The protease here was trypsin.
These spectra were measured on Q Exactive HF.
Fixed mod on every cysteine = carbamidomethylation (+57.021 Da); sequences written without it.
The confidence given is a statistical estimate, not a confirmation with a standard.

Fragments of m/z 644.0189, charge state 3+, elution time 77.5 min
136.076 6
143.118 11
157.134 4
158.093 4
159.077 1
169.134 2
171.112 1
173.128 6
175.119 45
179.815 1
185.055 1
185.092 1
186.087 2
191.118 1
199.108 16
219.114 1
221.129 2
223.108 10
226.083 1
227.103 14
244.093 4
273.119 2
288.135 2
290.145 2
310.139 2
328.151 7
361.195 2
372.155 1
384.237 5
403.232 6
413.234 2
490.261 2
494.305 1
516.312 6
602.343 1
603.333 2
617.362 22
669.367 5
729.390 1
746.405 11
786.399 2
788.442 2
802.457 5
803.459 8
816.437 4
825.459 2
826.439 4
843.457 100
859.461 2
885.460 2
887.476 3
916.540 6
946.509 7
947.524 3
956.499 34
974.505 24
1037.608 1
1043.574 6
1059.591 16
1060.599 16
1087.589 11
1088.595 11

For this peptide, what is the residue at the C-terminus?
The residue is arginine (R).

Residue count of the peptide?
It has 18 residues.

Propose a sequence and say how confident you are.
GIGRPSTFASIPETILDR
Chance of being right: 0.99

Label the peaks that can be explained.
843.457 (y(7)) | 175.119 (y(1)) | 956.499 (b(10)-H2O) | 974.505 (b(10)) | 617.362 (y(5)) | 199.108 (int PE-CO) | 1060.599 (a(11) iso1) | 1059.591 (a(11)) | 227.103 (int PE) | 143.118 (a(2)) | 746.405 (y(6)) | 1088.595 (b(11) iso1) | 1087.589 (b(11)) | 946.509 (a(10)) | 328.151 (int PET) | 516.312 (y(4)) | 1043.574 (y(9)) | 403.232 (y(3)) | 384.237 (b(4)) | 669.367 (b(7)) | 158.093 (y(1)-NH3) | 816.437 (b(8)) | 887.476 (b(9)) | 310.139 (int PET-H2O) | 290.145 (y(2)) | 273.119 (y(2)-NH3) | 788.442 (a(8)) | 171.112 (b(2)) | 185.092 (int PS) | 159.077 (int AS) | 191.118 (int FA-CO) | 219.114 (int FA)

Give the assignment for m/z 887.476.
m/z 887.476 is assigned as b(9), that is, the first 9 residues (GIGRPSTFA), charge 1+.

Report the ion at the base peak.
Peak m/z 843.457 -> y(7): the last 7 residues (PETILDR), charge 1+.